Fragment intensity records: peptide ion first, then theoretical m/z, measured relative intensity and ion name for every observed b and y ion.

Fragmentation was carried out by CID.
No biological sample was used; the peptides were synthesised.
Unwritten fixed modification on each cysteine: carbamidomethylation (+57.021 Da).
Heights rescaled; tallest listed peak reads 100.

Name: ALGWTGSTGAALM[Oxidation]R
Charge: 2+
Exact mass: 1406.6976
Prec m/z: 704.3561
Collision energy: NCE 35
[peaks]
242.15:2 b3
322.15:10 y2
368.19:1 y7²⁺
411.71:1 y8²⁺
428.23:19 b4
435.24:19 y3
440.22:1 y9²⁺
490.75:5 y10²⁺
506.28:36 y4
529.28:17 b5
577.31:14 y5
583.78:21 y11²⁺
586.30:7 b6
612.30:36 y12²⁺
634.33:42 y6
668.84:4 y13²⁺
673.33:13 b7
735.38:25 y7
774.38:7 b8
822.41:20 y8
831.40:5 b9
879.44:77 y9
902.44:12 b10
973.47:10 b11
980.48:100 y10
1086.56:7 b12
1166.56:3 y11
1223.58:8 y12
1233.59:5 b13

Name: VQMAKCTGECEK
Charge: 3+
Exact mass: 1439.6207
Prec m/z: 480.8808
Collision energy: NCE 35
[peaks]
147.11:1 y1
228.13:10 b2
276.16:1 y2
283.12:1 y4²⁺
311.63:1 y5²⁺
359.17:2 b3
362.15:1 y6²⁺
410.20:1 b7²⁺
430.21:1 b4
436.19:2 y3
438.71:1 b8²⁺
442.17:5 y7²⁺
503.23:1 b9²⁺
506.22:2 y8²⁺
541.73:11 y9²⁺
558.31:1 b5
565.23:3 y4
583.24:5 b10²⁺
607.25:100 y10²⁺
622.25:3 y5
647.76:1 b11²⁺
671.28:9 y11²⁺
718.34:1 b6
723.30:1 y6
819.39:1 b7
876.41:1 b8
883.33:1 y7
1005.45:1 b9
1011.42:1 y8
1082.46:1 y9

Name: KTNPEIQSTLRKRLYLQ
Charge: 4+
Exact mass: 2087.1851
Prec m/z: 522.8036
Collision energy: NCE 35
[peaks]
147.08:1 y1
221.13:1 b4²⁺
230.15:1 b2
260.16:1 y2
274.17:1 y6³⁺
285.65:6 b5²⁺
326.21:1 y7³⁺
342.19:4 b6²⁺
344.19:6 b3
346.71:1 y5²⁺
363.90:1 y8³⁺
397.58:3 y9³⁺
406.22:2 b7²⁺
423.22:1 y3
426.59:2 y10³⁺
441.25:6 b4
449.74:2 b8²⁺
466.27:1 b12³⁺
469.28:11 y11³⁺
500.26:2 b9²⁺
506.98:26 y12³⁺
518.30:1 b13³⁺
536.31:1 y4
545.35:2 y8²⁺
549.99:1 y13³⁺
556.00:1 b14³⁺
570.29:34 b5
582.34:25 y14³⁺
595.87:9 y9²⁺
610.35:3 b15³⁺
620.35:6 y15³⁺
634.85:1 b11²⁺
639.39:42 y10²⁺
654.04:31 y16³⁺
683.37:9 b6
692.41:1 y5
698.90:1 b12²⁺
703.42:100 y11²⁺
759.96:56 y12²⁺
776.95:1 b13²⁺
811.43:1 b7
820.50:1 y6
824.48:1 y13²⁺
833.49:1 b14²⁺
873.01:10 y14²⁺
980.55:1 y16²⁺